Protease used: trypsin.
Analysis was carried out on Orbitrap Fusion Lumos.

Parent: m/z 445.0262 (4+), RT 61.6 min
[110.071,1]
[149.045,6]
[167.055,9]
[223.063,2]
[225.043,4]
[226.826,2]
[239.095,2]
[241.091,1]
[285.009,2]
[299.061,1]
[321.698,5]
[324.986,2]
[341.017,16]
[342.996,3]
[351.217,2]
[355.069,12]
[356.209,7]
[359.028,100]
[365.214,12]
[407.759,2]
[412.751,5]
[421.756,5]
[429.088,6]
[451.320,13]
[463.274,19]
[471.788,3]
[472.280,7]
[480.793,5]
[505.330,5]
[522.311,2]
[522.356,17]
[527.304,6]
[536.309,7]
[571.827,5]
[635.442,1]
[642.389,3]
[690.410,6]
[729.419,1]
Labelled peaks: imm H = 110.071 | b3++ = 321.698 | b4-H2O++ = 356.209 | b4++ = 365.214 | b5-H2O++ = 412.751 | b5++ = 421.756 | y1+ = 451.320 | b6-H2O++ = 463.274 | b6++ = 472.280 | b2+ = 505.330 | y2+ = 522.356 | b7-H2O++ = 527.304 | b7++ = 536.309 | b8++ = 571.827 | y3+ = 635.442 | b3+ = 642.389 | b4+ = 729.419
Assignment: [TMTpro]-TVHSLTQALAK[TMTpro], probability 99%
Modified residues: a TMTpro tag on the N-terminus and a TMTpro tag on K11 | Elemental formula: C67[13C]14H139N17[15N]4O22 | Precursor mass error: +0.1 ppm | Precursor neutral mass: 1776.076 Da